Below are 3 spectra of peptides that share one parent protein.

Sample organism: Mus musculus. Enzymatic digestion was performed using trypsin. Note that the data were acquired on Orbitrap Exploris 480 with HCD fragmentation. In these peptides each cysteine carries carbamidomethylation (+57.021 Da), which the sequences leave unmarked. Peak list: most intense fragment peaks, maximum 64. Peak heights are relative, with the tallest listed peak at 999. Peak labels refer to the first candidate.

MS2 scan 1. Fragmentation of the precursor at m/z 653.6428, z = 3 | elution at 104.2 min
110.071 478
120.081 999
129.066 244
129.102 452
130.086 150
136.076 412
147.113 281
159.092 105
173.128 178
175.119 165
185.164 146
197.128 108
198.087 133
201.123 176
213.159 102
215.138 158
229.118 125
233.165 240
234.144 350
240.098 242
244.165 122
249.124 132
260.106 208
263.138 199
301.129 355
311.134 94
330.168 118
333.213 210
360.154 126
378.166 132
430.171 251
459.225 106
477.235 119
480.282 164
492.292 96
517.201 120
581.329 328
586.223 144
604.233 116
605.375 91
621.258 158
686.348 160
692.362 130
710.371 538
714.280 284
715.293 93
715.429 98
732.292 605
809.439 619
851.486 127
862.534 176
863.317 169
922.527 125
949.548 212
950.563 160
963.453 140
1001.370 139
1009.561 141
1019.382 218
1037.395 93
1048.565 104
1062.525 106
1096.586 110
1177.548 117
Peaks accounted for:
y1: 147.113
y2: 234.144
y3: 333.213
y4: 480.282
y5: 581.329
y6: 710.371
y7: 809.439
y8: 922.527
y9: 1009.561
y10: 1096.586
b2: 301.129
b3: 430.171
b4: 517.201
b5: 604.233
b6: 732.292
b9: 1037.395
y1-H2O: 129.102
y1-NH3: 130.086
y6-H2O: 692.362
b5-H2O: 586.223
b6-H2O: 714.280
b9-H2O: 1019.382
internal SL-CO: 173.128
internal LV-CO: 185.164
internal SL: 201.123
internal LV: 213.159
internal VE: 229.118
internal TF: 249.124
internal QM: 260.106
internal VET: 330.168
internal ETF-H2O: 360.154
internal ETF: 378.166
internal VETF: 477.235
immonium H: 110.071
immonium F: 120.081
immonium Y: 136.076
Leading candidate: YHESSQMSSLVETFVSK 0.99

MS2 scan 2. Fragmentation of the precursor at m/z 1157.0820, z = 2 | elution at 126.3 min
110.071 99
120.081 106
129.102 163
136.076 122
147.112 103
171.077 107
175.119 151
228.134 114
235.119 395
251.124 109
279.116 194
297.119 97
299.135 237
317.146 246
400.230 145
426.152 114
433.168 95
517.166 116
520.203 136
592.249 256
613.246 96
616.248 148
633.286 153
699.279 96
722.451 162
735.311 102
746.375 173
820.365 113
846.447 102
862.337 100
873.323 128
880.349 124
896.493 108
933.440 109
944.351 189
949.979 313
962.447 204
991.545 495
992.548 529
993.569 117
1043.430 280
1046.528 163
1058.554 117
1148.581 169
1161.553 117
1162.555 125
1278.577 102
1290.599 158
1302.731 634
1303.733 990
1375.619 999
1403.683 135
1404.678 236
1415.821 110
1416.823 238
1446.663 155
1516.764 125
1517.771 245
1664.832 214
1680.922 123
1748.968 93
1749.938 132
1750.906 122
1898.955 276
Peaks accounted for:
y1: 175.119
y5: 592.249
y7: 820.365
y8: 933.440
y9: 1046.528
y10: 1161.553
y11: 1290.599
y12: 1403.683
y13: 1516.764
b3: 317.146
b2-H2O: 171.077
b3-H2O: 299.135
immonium H: 110.071
immonium F: 120.081
y10 isotope: 1162.555
Leading candidate: STQVPHFLLEDLLLDECGAR 0.99

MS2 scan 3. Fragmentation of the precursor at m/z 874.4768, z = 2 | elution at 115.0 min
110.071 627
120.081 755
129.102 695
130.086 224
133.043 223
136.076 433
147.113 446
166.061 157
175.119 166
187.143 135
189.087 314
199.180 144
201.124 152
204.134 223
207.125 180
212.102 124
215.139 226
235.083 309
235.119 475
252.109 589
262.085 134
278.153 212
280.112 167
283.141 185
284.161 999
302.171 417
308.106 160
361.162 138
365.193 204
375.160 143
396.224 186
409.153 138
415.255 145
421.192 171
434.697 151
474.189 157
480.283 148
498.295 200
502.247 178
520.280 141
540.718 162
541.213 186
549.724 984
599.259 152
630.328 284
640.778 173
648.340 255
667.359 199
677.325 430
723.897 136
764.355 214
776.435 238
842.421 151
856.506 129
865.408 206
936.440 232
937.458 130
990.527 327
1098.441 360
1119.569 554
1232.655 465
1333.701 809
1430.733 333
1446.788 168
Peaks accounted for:
y1: 147.113
y2: 278.153
y4: 520.280
y5: 648.340
y6: 776.435
y8: 990.527
y9: 1119.569
y10: 1232.655
y11: 1333.701
y11^2+: 667.359
y12: 1446.788
y12^2+: 723.897
b2: 189.087
b3: 302.171
b4: 415.255
y1-H2O: 129.102
y1-NH3: 130.086
y5-H2O: 630.328
b3-H2O: 284.161
b5-H2O: 498.295
Leading candidate: TSLLTLEDVKQELMK 0.99
Apparently also in the isolation window: NHIHSCFSDVTCFLLPHPGLQVATSPNFDGK [z=4] - y2 204.134, b2 252.109, b3 365.193, y6 677.325, y7 764.355, y8 865.408, y9 936.440, b9 1098.441, y14 1430.733

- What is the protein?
  ATP-dependent RNA helicase DHX29 (Dhx29, Q6PGC1).

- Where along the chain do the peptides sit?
  STQVPHFLLEDLLLDECGAR (601-620), YHESSQMSSLVETFVSK (955-971), TSLLTLEDVKQELMK (1168-1182).

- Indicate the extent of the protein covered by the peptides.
  Sequence coverage: 52/1365 residues, 4%.